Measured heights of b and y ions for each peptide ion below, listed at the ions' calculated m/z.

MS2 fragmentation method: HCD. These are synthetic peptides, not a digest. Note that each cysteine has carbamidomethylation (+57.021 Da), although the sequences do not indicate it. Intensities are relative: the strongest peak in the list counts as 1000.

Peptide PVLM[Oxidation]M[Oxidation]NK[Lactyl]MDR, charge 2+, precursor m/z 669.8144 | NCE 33
  175.119 | 496 y(1)
  197.128 | 1000 b(2)
  290.146 | 121 y(2)
  310.213 | 308 b(3)
  421.186 | 125 y(3)
  457.248 | 155 b(4)
  515.212 | 117 y(7)++
  571.754 | 117 y(8)++
  621.302 | 160 y(4)
  735.345 | 294 y(5)
  882.381 | 409 y(6)
  1029.416 | 275 y(7)
  1142.500 | 392 y(8)
  1241.569 | 101 y(9)

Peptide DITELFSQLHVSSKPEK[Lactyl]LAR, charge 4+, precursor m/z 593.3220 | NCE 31
  175.119 | 265 y(1)
  229.118 | 520 b(2)
  246.156 | 58 y(2)
  330.166 | 169 b(3)
  359.240 | 28 y(3)
  393.229 | 296 y(6)++
  457.277 | 76 y(7)++
  500.793 | 37 y(8)++
  544.309 | 156 y(9)++
  551.309 | 147 y(14)+++
  559.356 | 141 y(4)
  572.293 | 13 b(5)
  593.843 | 1000 y(10)++
  600.332 | 386 y(15)+++
  638.027 | 125 y(16)+++
  662.373 | 274 y(11)++
  671.349 | 68 b(17)+++
  681.041 | 33 y(17)+++
  688.399 | 47 y(5)
  714.723 | 100 y(18)+++
  718.915 | 215 y(12)++
  782.944 | 62 y(13)++
  785.452 | 375 y(6)
  826.460 | 476 y(14)++
  899.994 | 455 y(15)++
  913.547 | 12 y(7)
  934.452 | 47 b(8)
  956.536 | 508 y(16)++
  1000.579 | 30 y(8)
  1021.057 | 15 y(17)++
  1063.062 | 8 b(18)++
  1071.581 | 22 y(18)++
  1087.611 | 219 y(9)
  1186.679 | 46 y(10)
  1323.738 | 63 y(11)

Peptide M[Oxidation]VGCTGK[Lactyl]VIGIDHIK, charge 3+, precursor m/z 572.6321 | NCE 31
  147.113 | 505 y(1)
  247.111 | 210 b(2)
  260.197 | 167 y(2)
  304.133 | 154 b(3)
  313.187 | 495 y(5)++
  341.698 | 48 y(6)++
  397.256 | 262 y(3)
  398.240 | 246 y(7)++
  447.774 | 27 y(8)++
  512.283 | 171 y(4)
  517.754 | 72 b(9)++
  547.832 | 13 y(9)++
  576.343 | 22 y(10)++
  622.232 | 39 b(6)
  625.367 | 160 y(5)
  626.867 | 4 y(11)++
  682.388 | 1000 y(6)
  735.393 | 22 y(13)++
  795.472 | 643 y(7)
  822.348 | 12 b(7)
  894.541 | 298 y(8)
  1094.657 | 22 y(9)
  1151.678 | 18 y(10)
  1252.726 | 15 y(11)

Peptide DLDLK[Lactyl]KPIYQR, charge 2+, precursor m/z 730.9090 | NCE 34
  175.119 | 304 y(1)
  229.118 | 199 b(2)
  303.178 | 35 y(2)
  329.176 | 21 b(5)++
  344.145 | 498 b(3)
  402.740 | 16 y(6)++
  457.229 | 106 b(4)
  466.241 | 81 y(3)
  502.798 | 57 y(7)++
  559.340 | 74 y(8)++
  579.325 | 22 y(4)
  616.854 | 99 y(9)++
  657.345 | 27 b(5)
  673.396 | 38 y(10)++
  676.378 | 1000 y(5)
  804.473 | 513 y(6)
  1004.589 | 312 y(7)
  1117.673 | 83 y(8)
  1232.700 | 95 y(9)

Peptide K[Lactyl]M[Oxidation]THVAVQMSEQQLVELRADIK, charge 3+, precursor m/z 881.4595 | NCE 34
  147.113 | 138 y(1)
  260.197 | 34 y(2)
  656.883 | 95 y(11)++
  894.470 | 91 y(15)++
  943.557 | 732 y(8)
  1056.641 | 467 y(9)
  1099.059 | 105 b(18)++
  1184.700 | 71 y(10)
  1221.628 | 90 y(21)++
  1312.758 | 1000 y(11)

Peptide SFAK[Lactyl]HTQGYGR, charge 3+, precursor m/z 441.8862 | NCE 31
  175.119 | 308 y(1)
  232.140 | 143 y(2)
  235.108 | 293 b(2)
  290.646 | 20 y(5)++
  306.145 | 49 b(3)
  341.169 | 31 y(6)++
  395.204 | 77 y(3)
  409.699 | 773 y(7)++
  436.717 | 16 b(7)++
  452.225 | 319 y(4)
  509.757 | 332 y(8)++
  545.275 | 1000 y(9)++
  580.284 | 263 y(5)
  618.810 | 291 y(10)++
  643.320 | 10 b(5)
  681.331 | 531 y(6)
  744.367 | 8 b(6)
  818.390 | 438 y(7)
  1018.506 | 23 y(8)